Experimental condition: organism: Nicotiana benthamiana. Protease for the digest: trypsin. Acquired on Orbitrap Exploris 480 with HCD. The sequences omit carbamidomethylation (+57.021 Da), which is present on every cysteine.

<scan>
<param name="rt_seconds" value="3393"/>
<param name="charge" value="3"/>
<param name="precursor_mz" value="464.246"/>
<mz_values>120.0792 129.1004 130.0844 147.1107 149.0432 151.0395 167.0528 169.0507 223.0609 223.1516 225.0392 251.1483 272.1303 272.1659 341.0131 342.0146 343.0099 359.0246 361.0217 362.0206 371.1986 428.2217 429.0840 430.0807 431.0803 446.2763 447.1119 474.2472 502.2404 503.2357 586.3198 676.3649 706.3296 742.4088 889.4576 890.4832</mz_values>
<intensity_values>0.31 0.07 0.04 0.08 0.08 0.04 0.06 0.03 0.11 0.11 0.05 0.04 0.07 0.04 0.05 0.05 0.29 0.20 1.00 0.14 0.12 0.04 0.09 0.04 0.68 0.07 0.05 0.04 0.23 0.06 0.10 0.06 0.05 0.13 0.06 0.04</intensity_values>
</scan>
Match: RDVMFGVDRPAK
Assignment confidence: near certain, 99%
Modified residues: none; Chemical formula: C60H99N19O17S; Share of listed intensity explained: 26%; Backbone bonds with an ion: 7 of 11; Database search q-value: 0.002; Order not fixed by the main ion series: R1-D2, D8-A11
Marked peaks: 120.0792 imm(F); 129.1004 y_1-18; 130.0844 y_1-17; 147.1107 y_1; 272.1303 b_2; 371.1986 b_3; 428.2217 internal-GVDR; 502.2404 b_4; 586.3198 y_5; 706.3296 b_6; 742.4088 y_7